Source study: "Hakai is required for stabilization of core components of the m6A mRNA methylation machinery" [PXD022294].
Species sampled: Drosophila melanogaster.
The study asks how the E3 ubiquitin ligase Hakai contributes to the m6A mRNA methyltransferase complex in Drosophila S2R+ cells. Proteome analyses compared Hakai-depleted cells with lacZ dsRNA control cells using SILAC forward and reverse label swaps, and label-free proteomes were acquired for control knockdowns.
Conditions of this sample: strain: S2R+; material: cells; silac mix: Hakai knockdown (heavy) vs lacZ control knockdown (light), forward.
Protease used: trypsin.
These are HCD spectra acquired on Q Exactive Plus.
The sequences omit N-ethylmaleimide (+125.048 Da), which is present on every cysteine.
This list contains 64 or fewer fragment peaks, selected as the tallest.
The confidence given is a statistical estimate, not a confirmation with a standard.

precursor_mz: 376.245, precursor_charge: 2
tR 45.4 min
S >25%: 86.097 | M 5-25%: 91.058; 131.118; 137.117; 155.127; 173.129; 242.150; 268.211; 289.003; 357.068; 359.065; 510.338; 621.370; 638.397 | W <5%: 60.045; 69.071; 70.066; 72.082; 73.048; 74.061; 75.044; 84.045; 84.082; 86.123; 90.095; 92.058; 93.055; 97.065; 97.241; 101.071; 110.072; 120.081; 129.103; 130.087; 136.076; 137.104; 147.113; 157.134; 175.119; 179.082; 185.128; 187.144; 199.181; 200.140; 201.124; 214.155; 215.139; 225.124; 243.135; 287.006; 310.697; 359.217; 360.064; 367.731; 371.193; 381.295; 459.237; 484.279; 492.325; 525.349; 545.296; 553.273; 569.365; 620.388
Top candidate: ALGELLK(+8.01)
Match confidence: highly likely
Also possible: LAGELLK(+8.01) (less likely)
The order of two neighbouring residues is in doubt.
Formula: C28[13C]6H62N6[15N]2O10
Monoisotopic mass: 750.4731 Da
Bond coverage: 5 of 6
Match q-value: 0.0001
Measured neutral mass: 750.475 Da
Order not fixed by the main ion series: A1-L2
Fragment assignments (top candidate):
m/z 86.097: imm. L/I
m/z 510.338: y_4
m/z 155.127: y_1
m/z 242.150: b_3
m/z 137.117: y_1-H2O
m/z 268.211: y_2
m/z 225.124: int. EL-H2O
m/z 371.193: b_4
m/z 367.731: prec-NH3^2+
m/z 381.295: y_3
m/z 492.325: y_4-H2O
m/z 243.135: int. EL
m/z 157.134: a_2
m/z 84.045: imm. E-H2O
m/z 185.128: b_2
m/z 484.279: b_5
m/z 215.139: int. EL-CO
m/z 214.155: a_3